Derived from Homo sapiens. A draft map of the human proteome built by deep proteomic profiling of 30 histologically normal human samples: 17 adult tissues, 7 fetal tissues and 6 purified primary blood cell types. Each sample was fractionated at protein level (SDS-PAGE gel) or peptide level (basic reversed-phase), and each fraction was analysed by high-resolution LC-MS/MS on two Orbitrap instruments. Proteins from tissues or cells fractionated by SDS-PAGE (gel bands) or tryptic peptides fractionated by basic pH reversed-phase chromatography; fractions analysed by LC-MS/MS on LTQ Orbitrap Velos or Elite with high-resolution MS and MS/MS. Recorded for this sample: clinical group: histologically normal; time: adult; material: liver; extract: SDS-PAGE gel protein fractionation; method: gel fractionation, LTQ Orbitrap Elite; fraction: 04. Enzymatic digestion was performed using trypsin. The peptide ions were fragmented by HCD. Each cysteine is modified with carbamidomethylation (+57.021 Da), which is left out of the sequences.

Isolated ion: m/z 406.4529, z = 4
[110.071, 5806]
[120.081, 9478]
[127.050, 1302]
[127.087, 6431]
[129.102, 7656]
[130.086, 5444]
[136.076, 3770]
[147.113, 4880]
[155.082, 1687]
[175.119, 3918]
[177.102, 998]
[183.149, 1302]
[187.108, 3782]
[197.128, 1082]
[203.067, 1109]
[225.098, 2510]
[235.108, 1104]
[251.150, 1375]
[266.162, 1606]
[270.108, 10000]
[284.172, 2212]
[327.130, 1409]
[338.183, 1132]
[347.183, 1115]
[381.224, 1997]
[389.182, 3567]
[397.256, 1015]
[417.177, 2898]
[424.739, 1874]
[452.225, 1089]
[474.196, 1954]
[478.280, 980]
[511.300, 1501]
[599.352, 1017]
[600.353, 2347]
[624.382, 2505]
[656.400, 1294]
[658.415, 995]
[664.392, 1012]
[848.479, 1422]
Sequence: PGDFGSDVSHLNLHK
Estimated confidence: near certain
Modified residues: none; Chemical formula: C71H107N21O23; Calculated mass: 1621.7849 Da; Precursor error: -1.5 ppm; Bonds covered: 11 of 14; Source protein: Glycine dehydrogenase (decarboxylating), mitochondrial (GLDC, P23378); Residues: 740-754; Taxon: Homo sapiens; Stretches of unproven order: P1-G2, S6-V8
Peaks accounted for: Imm-H = 110.071, Imm-F = 120.081, a2 = 127.087, y1-H2O = 129.102, y1-NH3 = 130.086, y1 = 147.113, b2 = 155.082, VS internal = 187.108, SD internal = 203.067, SH internal = 225.098, HL internal = 251.150, y2-H2O = 266.162, b3 = 270.108, y2 = 284.172, SHL internal = 338.183, y6 2+ = 381.224, a4 = 389.182, y3 = 397.256, b4 = 417.177, y7 2+ = 424.739, SHLN internal = 452.225, b5 = 474.196, HLNL internal = 478.280, y4 = 511.300, y5 = 624.382, y7 = 848.479